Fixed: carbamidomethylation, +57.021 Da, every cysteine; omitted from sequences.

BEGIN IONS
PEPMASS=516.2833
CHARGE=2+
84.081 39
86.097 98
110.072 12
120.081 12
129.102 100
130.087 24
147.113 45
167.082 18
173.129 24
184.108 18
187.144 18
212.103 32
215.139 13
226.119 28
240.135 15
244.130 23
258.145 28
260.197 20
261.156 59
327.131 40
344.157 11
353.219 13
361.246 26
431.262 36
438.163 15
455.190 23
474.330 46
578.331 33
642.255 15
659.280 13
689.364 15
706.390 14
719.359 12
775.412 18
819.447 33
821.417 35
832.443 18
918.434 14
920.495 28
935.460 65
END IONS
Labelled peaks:
immonium K-NH3: 84.08
immonium L/I: 86.10
y2: 260.20
y3: 361.25
y4: 474.33
y7: 775.41
Match: (+42.01)-LTGDELTKL
Est. probability: 0.99
Theoretical neutral mass: 1030.5546 Da; Bond coverage: 4 of 8; Precursor neutral mass: 1030.552 Da; Order taken from the database: L1-T2, G3-E5, K8-L9

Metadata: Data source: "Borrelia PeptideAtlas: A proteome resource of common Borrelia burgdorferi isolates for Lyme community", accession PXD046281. This one is from Borreliella burgdorferi. Recorded for this sample: run type: fraction series; strain: B31-5A4; extract: total proteome, high pH reversed-phase fractionation; fraction: fraction 10.